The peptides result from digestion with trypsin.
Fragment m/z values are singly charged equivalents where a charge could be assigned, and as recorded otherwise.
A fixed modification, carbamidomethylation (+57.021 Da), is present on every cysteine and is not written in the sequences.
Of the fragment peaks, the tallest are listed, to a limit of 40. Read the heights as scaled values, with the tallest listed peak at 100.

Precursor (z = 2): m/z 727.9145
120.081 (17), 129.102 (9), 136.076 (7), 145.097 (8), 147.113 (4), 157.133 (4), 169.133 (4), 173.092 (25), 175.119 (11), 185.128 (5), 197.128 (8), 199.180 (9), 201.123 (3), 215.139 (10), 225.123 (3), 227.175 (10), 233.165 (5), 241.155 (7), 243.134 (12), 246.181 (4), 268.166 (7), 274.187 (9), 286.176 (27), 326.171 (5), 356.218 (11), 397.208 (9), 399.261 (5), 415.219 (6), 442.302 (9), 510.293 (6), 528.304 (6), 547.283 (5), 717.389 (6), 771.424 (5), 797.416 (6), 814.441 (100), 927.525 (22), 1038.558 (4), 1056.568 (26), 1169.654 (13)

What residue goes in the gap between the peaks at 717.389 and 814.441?
Delta = 97.052; match: proline (P) (residue mass 97.053).

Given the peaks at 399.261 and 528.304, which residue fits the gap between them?
The gap is 129.043, which matches glutamate (E), residue mass 129.043.

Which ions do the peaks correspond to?
814.44 → y8
286.18 → b3
1056.57 → y10
173.09 → b2
927.53 → y9
1169.65 → y11
243.13 → LE internal
175.12 → y1
356.22 → LLE internal
227.18 → LL internal
215.14 → LE-CO internal
274.19 → y2
199.18 → LL-CO internal
397.21 → ELPG internal
145.10 → a2
268.17 → b3-H2O
510.29 → b5-H2O
528.30 → b5
797.42 → y8-NH3
717.39 → y7
547.28 → y5
399.26 → b4
185.13 → AL internal
157.13 → AL-CO internal
1038.56 → y10-H2O
225.12 → LE-H2O internal

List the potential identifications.
TALLELPGLGSEVR
Reliability: firm, 99%

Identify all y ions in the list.
y1, y2, y5, y7, y8, y9, y10 and y11.

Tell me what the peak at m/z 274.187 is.
Peak at m/z 274.187, assigned y2: the last 2 residues (VR), charge 1+.

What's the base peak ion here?
m/z 814.441: y8, the last 8 residues (PGLGSEVR), charge 1+.

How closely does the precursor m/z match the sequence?
m/z calculated: 727.9143. Resulting error: +0.3 ppm.